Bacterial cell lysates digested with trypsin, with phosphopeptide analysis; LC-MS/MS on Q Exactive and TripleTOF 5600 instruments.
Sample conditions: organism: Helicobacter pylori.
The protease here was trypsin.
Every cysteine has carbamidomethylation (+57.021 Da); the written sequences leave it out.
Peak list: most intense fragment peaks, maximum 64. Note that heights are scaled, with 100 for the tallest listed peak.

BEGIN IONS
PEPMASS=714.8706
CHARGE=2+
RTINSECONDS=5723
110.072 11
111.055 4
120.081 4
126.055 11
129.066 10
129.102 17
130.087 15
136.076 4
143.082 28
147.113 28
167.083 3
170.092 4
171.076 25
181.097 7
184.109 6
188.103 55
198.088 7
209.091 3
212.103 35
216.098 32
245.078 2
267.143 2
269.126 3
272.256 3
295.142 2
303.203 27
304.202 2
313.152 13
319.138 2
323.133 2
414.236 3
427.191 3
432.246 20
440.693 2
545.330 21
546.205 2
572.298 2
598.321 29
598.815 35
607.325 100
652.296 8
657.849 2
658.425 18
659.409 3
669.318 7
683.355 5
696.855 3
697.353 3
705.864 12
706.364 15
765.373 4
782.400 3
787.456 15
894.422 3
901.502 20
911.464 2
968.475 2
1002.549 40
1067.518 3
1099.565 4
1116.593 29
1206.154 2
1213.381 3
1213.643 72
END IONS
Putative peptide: NTPNANEIIESVK
Match probability: 90%
Calculated mass: 1427.7256 Da
Error: +0.7 ppm
Bonds covered: 5 of 12
Residues the ladder does not order: A5-V12
Matched peaks: 147.113: y(1) +K, 1002.549: y(9), 1116.593: y(10) +N, 1213.643: y(11) +P, 607.325: y(11)^2, 657.849: y(12)^2 +T, 216.098: b(2) +NT, 313.152: b(3) +P, 427.191: b(4) +N, 129.102: y(1)-H2O, 130.087: y(1)-NH3, 1099.565: y(10)-NH3, 598.321: y(11)-H2O^2, 598.815: y(11)-NH3^2, 198.088: b(2)-H2O, 295.142: b(3)-H2O, 188.103: a(2), 705.864: parent-H2O^2, 706.364: parent-NH3^2, 184.109: PN-CO internal, 212.103: PN internal